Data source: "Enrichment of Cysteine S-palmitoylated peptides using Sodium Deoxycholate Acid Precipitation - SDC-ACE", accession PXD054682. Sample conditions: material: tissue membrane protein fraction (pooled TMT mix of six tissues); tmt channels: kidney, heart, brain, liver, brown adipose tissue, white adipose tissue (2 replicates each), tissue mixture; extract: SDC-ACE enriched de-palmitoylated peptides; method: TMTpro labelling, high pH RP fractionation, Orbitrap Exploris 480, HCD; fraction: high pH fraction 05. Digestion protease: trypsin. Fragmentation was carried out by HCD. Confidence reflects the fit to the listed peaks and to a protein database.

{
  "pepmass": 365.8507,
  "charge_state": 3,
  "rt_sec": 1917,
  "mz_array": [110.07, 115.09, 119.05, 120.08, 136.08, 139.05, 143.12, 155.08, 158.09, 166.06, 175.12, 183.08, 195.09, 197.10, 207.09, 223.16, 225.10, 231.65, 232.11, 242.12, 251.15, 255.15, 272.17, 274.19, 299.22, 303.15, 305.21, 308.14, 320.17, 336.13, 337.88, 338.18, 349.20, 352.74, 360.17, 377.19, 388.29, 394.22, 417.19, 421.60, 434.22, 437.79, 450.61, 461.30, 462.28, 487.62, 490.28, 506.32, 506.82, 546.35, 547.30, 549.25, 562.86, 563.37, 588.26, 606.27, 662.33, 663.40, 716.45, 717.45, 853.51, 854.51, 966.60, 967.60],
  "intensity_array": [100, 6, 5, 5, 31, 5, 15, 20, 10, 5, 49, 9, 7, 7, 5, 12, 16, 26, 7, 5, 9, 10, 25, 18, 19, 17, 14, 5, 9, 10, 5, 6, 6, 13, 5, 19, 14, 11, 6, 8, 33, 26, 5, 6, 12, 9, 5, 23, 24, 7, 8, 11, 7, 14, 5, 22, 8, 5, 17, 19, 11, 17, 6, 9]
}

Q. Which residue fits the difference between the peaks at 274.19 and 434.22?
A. With a residue mass of 160.03, cysteine (C) with carbamidomethylation matches the gap of 160.03.

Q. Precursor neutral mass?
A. Mass (neutral) 1094.530 Da, computed as (m/z − 1.00728) × 3.

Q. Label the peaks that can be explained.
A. 175.12 is y1; 274.19 is y2; 434.22 is y3; 549.25 is y4; 606.27 is y5; 320.17 is b2; 377.19 is b3; 490.28 is b4; 547.30 is b5; 662.33 is b6; 158.09 is y1-NH3; 417.19 is y3-NH3; 588.26 is y5-H2O; 303.15 is b2-NH3; 360.17 is b3-NH3; 349.20 is a3; 462.28 is a4; 136.08 is Imm-Y

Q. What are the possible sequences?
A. YRGIGDC[+57.0215]VR [99%]

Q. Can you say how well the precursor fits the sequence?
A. +1.1 ppm, based on a calculated m/z of 365.8503.

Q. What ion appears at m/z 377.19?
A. The peak at m/z 377.19 is assigned to b3, which represents the first 3 residues (YRG), charge 1+.

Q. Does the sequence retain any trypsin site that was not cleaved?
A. 1, on the C-terminal side of R2.

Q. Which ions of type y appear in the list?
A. y1, y2, y3, y4 and y5.